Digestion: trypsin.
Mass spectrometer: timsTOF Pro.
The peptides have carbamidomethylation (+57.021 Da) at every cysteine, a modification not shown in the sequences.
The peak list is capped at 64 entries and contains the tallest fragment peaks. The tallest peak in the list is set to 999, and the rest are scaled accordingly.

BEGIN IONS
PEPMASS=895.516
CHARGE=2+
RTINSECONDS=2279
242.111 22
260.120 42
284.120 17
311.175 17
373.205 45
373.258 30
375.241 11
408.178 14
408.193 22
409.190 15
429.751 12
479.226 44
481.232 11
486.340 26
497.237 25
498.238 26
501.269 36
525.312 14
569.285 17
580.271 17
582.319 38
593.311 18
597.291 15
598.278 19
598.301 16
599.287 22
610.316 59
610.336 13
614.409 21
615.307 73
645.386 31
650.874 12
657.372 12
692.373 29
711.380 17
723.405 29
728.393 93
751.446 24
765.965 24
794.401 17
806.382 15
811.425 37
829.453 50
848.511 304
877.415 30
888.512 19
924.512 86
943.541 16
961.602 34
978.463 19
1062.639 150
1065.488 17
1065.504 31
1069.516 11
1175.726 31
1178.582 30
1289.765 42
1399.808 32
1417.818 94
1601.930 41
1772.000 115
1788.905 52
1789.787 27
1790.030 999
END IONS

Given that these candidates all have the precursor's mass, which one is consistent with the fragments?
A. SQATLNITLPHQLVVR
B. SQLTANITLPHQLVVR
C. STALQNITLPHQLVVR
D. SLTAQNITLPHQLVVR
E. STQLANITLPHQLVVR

C, i.e. STALQNITLPHQLVVR. Number of matched b and y ions: 14 for A, 14 for B, 19 for C, 16 for D and 15 for E.

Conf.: very strong
Annotation:
  373.26 y3
  486.34 y4
  614.41 y5
  751.45 y6
  848.51 y7
  961.60 y8
  1062.64 y9
  1175.73 y10
  1289.77 y11
  645.39 y11++
  1417.82 y12
  765.97 y13++
  1601.93 y14
  260.12 b3
  373.21 b4
  501.27 b5
  615.31 b6
  728.39 b7
  829.45 b8
  1399.81 y12-H2O
  242.11 b3-H2O
  597.29 b6-H2O
  598.28 b6-NH3
  711.38 b7-NH3
  811.43 b8-H2O
  924.51 b9-H2O
  1790.03 prec